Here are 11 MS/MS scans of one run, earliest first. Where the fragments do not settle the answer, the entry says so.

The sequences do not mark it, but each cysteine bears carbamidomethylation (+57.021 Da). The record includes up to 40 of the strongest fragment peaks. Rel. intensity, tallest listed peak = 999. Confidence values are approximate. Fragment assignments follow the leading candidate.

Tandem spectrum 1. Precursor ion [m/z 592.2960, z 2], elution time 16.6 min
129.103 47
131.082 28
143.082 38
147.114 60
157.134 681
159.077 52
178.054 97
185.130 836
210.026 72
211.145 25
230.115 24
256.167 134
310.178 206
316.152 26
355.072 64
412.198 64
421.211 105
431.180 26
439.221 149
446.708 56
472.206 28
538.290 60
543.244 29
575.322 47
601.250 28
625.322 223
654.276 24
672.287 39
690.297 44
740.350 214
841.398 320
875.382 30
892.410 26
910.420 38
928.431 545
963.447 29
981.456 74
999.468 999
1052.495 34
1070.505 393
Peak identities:
ion	m/z
y1 +K	147.114
y2 +Y	310.178
y3 +E	439.221
y4 +V	538.290
y5 +S	625.322
y6 +D	740.350
y7 +T	841.398
y8 +S	928.431
y9 +A	999.468
y10 +A	1070.505
b2 +LA	185.130
b3 +A	256.167
y1-H2O	129.103
y3-H2O	421.211
y7-H2O(2+)	412.198
y8-H2O	910.420
y9-H2O	981.456
y10-H2O	1052.495
a2	157.134
internal AS-CO	131.082
internal AA	143.082
internal AS	159.077
internal AAS	230.115
internal SVE	316.152
internal DSVE	431.180
Likeliest peptide: LAASTDSVEYK
Confidence: confident
Next best: none
Modified residues: none
Formula: C51H82N12O20
Backbone bonds with an ion: 10 of 10
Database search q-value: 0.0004

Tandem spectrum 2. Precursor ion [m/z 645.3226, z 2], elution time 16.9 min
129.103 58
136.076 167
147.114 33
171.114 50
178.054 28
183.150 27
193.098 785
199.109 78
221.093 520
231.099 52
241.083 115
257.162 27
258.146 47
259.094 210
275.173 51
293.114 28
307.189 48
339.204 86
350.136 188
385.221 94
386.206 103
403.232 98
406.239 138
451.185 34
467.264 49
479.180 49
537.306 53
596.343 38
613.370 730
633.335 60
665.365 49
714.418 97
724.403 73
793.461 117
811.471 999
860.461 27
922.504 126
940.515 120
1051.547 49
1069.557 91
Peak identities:
ion	m/z
y1 +K	147.114
y2 +Q	275.173
y3 +Q	403.232
y5 +PI	613.370
y5(2+)	307.189
y6 +T	714.418
y7 +P	811.471
y7(2+)	406.239
y8 +E	940.515
y9 +E	1069.557
b2 +GY	221.093
b3 +E	350.136
b4 +E	479.180
y1-H2O	129.103
y2-H2O	257.162
y2-NH3	258.146
y3-H2O	385.221
y3-NH3	386.206
y5-NH3	596.343
y7-H2O	793.461
y8-H2O	922.504
y9-H2O	1051.547
a2	193.098
a4	451.185
internal PT-CO	171.114
internal PT	199.109
internal EE-CO	231.099
internal EE-H2O	241.083
internal EE	259.094
internal YE	293.114
internal PIQ	339.204
internal PIQQ	467.264
internal PTPIQ	537.306
internal PTPIQQ	665.365
imm(Y)	136.076
Likeliest peptide: GYEEPTPIQQK
Confidence: confident
Next best: none
Modified residues: none
Formula: C57H88N14O20
Backbone bonds with an ion: 8 of 10
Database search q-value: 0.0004

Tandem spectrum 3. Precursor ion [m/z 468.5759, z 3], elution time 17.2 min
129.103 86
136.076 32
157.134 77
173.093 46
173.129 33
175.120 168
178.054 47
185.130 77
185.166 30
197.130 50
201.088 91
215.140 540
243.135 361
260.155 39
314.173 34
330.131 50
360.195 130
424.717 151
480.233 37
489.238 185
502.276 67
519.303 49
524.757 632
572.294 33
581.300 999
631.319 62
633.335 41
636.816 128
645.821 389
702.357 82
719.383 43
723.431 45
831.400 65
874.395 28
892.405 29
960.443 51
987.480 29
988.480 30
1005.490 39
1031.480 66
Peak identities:
ion	m/z
y1 +R	175.120
y4 +STR	519.303
y4(2+)	260.155
y6 +AE	719.383
y6(2+)	360.195
y7(2+) +E	424.717
y8(2+) +E	489.238
y9(2+) +A	524.757
y10(2+) +I	581.300
y11(2+) +E	645.821
b2 +LE	243.135
y4-NH3	502.276
y5-NH3	631.319
y6-NH3	702.357
y7-NH3	831.400
y8-NH3	960.443
y8-H2O(2+)	480.233
y9-NH3	1031.480
y10-H2O(2+)	572.294
y11-H2O(2+)	636.816
a2	215.140
internal IA-CO	157.134
internal AE-CO	173.093
internal IA	185.130
internal AE	201.088
internal EIA	314.173
internal AEE	330.131
Likeliest peptide: LEIAEEAESTRR
Confidence: confident
Next best: none
Modified residues: none
Formula: C57H98N18O23
Backbone bonds with an ion: 8 of 11
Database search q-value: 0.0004
Protein: Large ribosomal subunit protein uL29 (rpmC, Q1Q149)
Location: 12-23

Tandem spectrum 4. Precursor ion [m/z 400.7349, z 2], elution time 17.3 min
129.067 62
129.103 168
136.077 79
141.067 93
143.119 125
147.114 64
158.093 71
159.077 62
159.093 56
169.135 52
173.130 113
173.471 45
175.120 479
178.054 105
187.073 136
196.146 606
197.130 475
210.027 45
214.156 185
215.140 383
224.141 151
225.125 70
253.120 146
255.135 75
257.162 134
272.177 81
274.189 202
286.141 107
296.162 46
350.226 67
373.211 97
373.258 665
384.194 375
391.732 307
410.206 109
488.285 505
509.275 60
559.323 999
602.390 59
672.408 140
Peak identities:
ion	m/z
y1 +R	175.120
y2 +V	274.189
y3 +V	373.258
y4 +D	488.285
y5 +A	559.323
y6 +L	672.408
y1-NH3	158.093
y2-NH3	257.162
b2-H2O	224.141
b2-NH3	225.125
b3-NH3	296.162
b4-H2O	410.206
b5-H2O	509.275
a2	214.156
parent-H2O(2+)	391.732
internal AD-CO	159.077
internal AD	187.073
internal ADV	286.141
Likeliest peptide: QLADVVR
Confidence: confident
Next best: none
Modified residues: none
Formula: C34H61N11O11
Backbone bonds with an ion: 6 of 6
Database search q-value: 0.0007
Protein: Chaperonin GroEL (groEL, Q1PY41)
Location: 22-28

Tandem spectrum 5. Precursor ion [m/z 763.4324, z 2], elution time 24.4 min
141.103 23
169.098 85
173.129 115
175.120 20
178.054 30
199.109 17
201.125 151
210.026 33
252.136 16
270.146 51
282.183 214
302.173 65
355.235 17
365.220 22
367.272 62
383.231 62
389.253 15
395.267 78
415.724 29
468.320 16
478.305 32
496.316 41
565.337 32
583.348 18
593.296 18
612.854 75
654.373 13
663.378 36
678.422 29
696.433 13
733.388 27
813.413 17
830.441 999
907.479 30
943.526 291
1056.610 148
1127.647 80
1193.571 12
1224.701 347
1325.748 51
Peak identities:
ion	m/z
y1 +R	175.120
y3 +TL	389.253
y6 +SQE	733.388
y7 +P	830.441
y7(2+)	415.724
y8 +L	943.526
y9 +L	1056.610
y10 +A	1127.647
y11 +P	1224.701
y11(2+)	612.854
y12 +T	1325.748
y12(2+)	663.378
b2 +TV	201.125
b3 +T	302.173
b6 +PAL	583.348
b7 +L	696.433
y7-NH3	813.413
y12-H2O(2+)	654.373
b6-H2O	565.337
b7-H2O	678.422
a2	173.129
internal PA-CO	141.103
internal PA	169.098
internal TP	199.109
internal TPA-H2O	252.136
internal TPA	270.146
internal PAL	282.183
internal TPAL	383.231
internal PALL	395.267
Likeliest peptide: TVTPALLPSQETLR
Confidence: confident
Next best: none
Modified residues: none
Formula: C67H116N18O22
Backbone bonds with an ion: 9 of 13
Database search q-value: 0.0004
Protein: Membrane protein insertase YidC (YidC, Q1PZG1)
Location: 54-67

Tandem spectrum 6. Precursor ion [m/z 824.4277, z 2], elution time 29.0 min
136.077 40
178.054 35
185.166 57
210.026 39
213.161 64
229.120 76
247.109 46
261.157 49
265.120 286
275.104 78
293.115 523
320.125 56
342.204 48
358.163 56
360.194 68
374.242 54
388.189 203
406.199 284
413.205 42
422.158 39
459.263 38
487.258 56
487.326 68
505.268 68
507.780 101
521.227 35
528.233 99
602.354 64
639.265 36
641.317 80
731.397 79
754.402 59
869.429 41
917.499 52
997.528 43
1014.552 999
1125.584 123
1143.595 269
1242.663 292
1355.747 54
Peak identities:
ion	m/z
y2 +NK	261.157
y3 +L	374.242
y4 +I	487.326
y5 +D	602.354
y6 +E	731.397
y8 +SV	917.499
y9 +P	1014.552
y9(2+)	507.780
y10 +E	1143.595
y11 +V	1242.663
y12 +I	1355.747
b2 +EY	293.115
b3 +I	406.199
b4 +V	505.268
y9-NH3	997.528
y10-H2O	1125.584
b2-H2O	275.104
b3-H2O	388.189
b4-H2O	487.258
a2	265.120
internal IV-CO	185.166
internal IV	213.161
internal VE	229.120
internal IVE	342.204
internal EDI	358.163
internal VEPS	413.205
internal PSVED	528.233
internal PSVEDI	641.317
imm(Y)	136.077
Likeliest peptide: EYIVEPSVEDILNK
Confidence: confident
Next best: none
Modified residues: none
Formula: C74H118N16O26
Backbone bonds with an ion: 10 of 13
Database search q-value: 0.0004
Protein: ATP synthase gamma chain (atpG, A0A6G7GQ44)
Location: 207-220

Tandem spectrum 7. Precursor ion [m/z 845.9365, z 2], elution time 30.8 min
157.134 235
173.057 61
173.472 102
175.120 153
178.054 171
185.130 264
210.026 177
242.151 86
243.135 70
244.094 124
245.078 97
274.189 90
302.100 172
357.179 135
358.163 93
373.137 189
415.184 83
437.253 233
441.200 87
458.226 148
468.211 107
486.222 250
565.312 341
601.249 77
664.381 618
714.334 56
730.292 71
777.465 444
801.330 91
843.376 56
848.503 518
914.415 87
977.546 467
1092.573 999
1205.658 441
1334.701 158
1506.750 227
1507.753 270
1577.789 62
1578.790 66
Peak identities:
ion	m/z
y1 +R	175.120
y2 +V	274.189
y3 +Y	437.253
y4 +Q	565.312
y5 +V	664.381
y6 +I	777.465
y7 +A	848.503
y8 +E	977.546
y9 +D	1092.573
y10 +L	1205.658
y11 +E	1334.701
y13 +GD	1506.750
y14 +A	1577.789
b2 +IA	185.130
b3 +G	242.151
b4 +D	357.179
b5 +E	486.222
b7 +LD	714.334
b8 +E	843.376
b9 +A	914.415
b5-H2O	468.211
a2	157.134
a5	458.226
internal GD	173.057
internal EL	243.135
internal AGD	244.094
internal DE	245.078
internal GDE	302.100
internal DEL	358.163
internal AGDE	373.137
internal GDEL	415.184
y13 M+1	1507.753
y14 M+1	1578.790
Likeliest peptide: IAGDELDEAIVQYVR
Confidence: confident
Next best: none
Modified residues: none
Formula: C74H119N19O26
Backbone bonds with an ion: 14 of 14
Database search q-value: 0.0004
Protein: Cell shape-determining protein MreB (mreB, Q1PZZ1)
Location: 190-204

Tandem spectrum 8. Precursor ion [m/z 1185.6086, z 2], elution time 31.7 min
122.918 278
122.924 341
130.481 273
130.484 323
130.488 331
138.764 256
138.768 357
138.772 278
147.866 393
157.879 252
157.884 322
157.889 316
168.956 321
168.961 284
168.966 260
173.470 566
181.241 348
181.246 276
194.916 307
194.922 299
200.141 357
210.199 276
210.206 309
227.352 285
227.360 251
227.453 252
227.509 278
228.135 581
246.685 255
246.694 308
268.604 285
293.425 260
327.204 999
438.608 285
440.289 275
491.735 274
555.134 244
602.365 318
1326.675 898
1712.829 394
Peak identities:
ion	m/z
y6	602.365
y12	1326.675
y17	1712.829
b2 +NI	228.135
b3 +V	327.204
b4 +I	440.289
a2	200.141
Likeliest peptide: NIVIFAGGTGNPYFTTDTAAALR
Confidence: probable
Next best: none
Modified residues: none
Formula: C107H164N28O33
Backbone bonds with an ion: 6 of 22
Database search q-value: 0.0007
Protein: Uridylate kinase (pyrH, Q1Q2J3)
Location: 136-158

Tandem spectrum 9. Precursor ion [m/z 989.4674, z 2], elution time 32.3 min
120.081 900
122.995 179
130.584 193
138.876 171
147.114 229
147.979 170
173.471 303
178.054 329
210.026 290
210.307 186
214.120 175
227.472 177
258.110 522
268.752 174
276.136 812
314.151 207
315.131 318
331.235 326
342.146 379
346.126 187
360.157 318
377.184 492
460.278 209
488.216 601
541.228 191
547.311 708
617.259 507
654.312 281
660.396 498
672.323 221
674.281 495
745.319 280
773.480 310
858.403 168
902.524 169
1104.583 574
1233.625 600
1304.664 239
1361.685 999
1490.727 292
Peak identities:
ion	m/z
y1 +K	147.114
y3 +AI	331.235
y4 +E	460.278
y5 +S	547.311
y6 +L	660.396
y7 +I	773.480
y8 +E	902.524
y10 +DS	1104.583
y11 +E	1233.625
y12 +A	1304.664
y13 +G	1361.685
y14 +E	1490.727
b3 +[Gln->pyro-Glu]-QTF	360.157
b4 +Q	488.216
b5 +E	617.259
b6 +G	674.281
b7 +A	745.319
b3-H2O	342.146
internal QE	258.110
internal FQ	276.136
internal QEG	315.131
internal TFQ	377.184
imm(F)	120.081
Likeliest peptide: [Gln->pyro-Glu]-QTFQEGAEDSEILSEAIK
Confidence: confident
Next best: none
Modified residues: cyclisation to pyroglutamate on the N-terminus
Formula: C85H132N20O34
Backbone bonds with an ion: 13 of 17
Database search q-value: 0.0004
Protein: DevR family CRISPR-associated autoregulator (KsCSTR_33780, A0A6G7GU70)
Location: 97-114

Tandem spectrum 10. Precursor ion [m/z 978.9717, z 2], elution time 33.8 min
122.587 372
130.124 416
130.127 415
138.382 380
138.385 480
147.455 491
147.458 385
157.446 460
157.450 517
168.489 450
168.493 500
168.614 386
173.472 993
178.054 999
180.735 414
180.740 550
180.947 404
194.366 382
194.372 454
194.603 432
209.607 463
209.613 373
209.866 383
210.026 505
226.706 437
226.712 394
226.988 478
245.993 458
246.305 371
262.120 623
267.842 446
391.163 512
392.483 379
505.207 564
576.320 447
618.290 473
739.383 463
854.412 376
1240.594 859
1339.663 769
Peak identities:
ion	m/z
y5	576.320
y6 +Y	739.383
y7 +D	854.412
y11	1240.594
y12 +V	1339.663
b2 +NF	262.120
b3 +E	391.163
b4 +N	505.207
b5 +I	618.290
Likeliest peptide: NFENIVADSIDYGIMQK
Confidence: confident
Next best: none
Modified residues: none
Formula: C86H133N21O29S
Backbone bonds with an ion: 8 of 16
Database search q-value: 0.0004
Protein: mannose-1-phosphate guanylyltransferase (cpsB, A0A2C9CKK9)
Location: 252-268

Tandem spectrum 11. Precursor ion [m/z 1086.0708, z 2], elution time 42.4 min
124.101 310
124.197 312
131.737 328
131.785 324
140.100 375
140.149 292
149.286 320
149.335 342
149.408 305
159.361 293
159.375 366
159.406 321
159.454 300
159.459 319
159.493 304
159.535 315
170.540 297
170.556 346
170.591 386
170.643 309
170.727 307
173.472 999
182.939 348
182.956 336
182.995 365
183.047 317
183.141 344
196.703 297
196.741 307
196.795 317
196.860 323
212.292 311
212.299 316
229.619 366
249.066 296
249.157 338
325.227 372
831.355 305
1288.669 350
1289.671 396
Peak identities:
ion	m/z
y12	1288.669
y12 M+1	1289.671
Likeliest peptide: IGEEIEVLLEAVEDDSGLIK
Confidence: possible
Next best: none

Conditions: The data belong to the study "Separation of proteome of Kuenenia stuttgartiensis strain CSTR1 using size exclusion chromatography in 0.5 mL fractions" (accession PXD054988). The sample comes from Candidatus Kuenenia stuttgartensis. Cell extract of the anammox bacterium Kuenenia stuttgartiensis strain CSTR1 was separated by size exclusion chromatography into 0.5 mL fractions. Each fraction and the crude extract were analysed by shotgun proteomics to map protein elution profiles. enzyme=trypsin. Acquisition: HCD on Orbitrap Fusion.